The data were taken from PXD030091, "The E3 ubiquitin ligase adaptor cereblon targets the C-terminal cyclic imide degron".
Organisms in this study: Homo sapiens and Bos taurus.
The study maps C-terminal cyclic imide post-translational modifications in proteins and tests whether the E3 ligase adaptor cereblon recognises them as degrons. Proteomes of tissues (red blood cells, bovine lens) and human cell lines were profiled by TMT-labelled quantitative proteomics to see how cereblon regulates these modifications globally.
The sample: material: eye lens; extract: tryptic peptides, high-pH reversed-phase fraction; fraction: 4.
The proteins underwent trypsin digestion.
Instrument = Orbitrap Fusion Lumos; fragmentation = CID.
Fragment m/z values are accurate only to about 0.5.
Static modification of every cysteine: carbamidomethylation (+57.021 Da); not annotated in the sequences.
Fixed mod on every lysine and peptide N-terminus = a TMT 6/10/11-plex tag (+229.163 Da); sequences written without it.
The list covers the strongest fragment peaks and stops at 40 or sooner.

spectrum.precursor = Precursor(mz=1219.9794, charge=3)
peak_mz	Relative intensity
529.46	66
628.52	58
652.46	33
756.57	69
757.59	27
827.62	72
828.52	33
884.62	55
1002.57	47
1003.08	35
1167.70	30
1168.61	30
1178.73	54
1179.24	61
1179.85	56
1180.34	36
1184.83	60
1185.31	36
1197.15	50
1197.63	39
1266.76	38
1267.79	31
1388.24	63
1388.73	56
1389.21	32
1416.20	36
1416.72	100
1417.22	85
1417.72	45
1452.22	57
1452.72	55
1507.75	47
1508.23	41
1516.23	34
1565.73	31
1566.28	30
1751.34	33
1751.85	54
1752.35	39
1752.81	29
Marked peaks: 529.46 [b3] | 628.52 [b4] | 652.46 [y3] | 756.57 [b5] | 757.59 [b5 isotope] | 827.62 [b6] | 828.52 [b6 isotope] | 884.62 [b7] | 1167.70 [b9] | 1266.76 [b10] | 1267.79 [b10 isotope] | 1416.20 [y20++] | 1452.22 [y21++] | 1516.23 [y22++] | 1565.73 [y23++]
Proposed sequence: SVLVQAGPWVGYEQANCKGEQFVFEK (very likely)
PTMs: only the fixed ones; Theoretical neutral mass: 3656.9270 Da; Precursor mass error: -2.9 ppm; Intensity explained: 36%; Bonds covered: 8 of 25; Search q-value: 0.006; Termini: one end was not made by the enzyme